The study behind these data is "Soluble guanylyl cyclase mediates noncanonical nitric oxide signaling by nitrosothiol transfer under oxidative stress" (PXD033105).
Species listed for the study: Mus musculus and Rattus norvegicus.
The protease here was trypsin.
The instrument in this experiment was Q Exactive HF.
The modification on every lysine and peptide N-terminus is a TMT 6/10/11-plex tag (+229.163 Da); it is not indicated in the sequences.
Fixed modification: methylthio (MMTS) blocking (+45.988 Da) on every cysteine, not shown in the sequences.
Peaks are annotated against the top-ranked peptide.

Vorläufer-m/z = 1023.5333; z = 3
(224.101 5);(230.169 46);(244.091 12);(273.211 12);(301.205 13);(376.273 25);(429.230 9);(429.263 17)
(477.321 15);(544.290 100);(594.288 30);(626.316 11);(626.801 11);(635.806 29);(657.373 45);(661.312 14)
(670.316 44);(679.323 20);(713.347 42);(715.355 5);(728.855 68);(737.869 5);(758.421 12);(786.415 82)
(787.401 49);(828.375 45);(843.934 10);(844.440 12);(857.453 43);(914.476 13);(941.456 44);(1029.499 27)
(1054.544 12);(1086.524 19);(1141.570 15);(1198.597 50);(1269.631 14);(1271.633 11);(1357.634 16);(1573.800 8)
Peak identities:
* 230.17 = tag ion
* 244.09 = int(QD)
* 273.21 = a_1
* 301.21 = b_1
* 376.27 = y_1
* 429.23 = int(SLLD)
* 429.26 = b_2
* 477.32 = y_2
* 544.29 = b_3
* 626.32 = y_3
* 626.80 = y_10-NH3^2+
* 657.37 = b_4
* 713.35 = y_4
* 758.42 = a_5
* 786.42 = b_5
* 828.38 = y_5
* 857.45 = b_6
* 914.48 = b_7
* 941.46 = y_6
* 1029.50 = b_8
* 1054.54 = y_7
* 1086.52 = b_9
* 1141.57 = y_8
* 1198.60 = y_9
* 1269.63 = y_10
* 1357.63 = b_12-H2O
Top hit: AQDIEAGDGTTSVVIIAGSLLDSCTK
Posterior probability: 0.99
Precursor neutral mass: 3067.578 Da; Order not shown by the fragments: T10-I16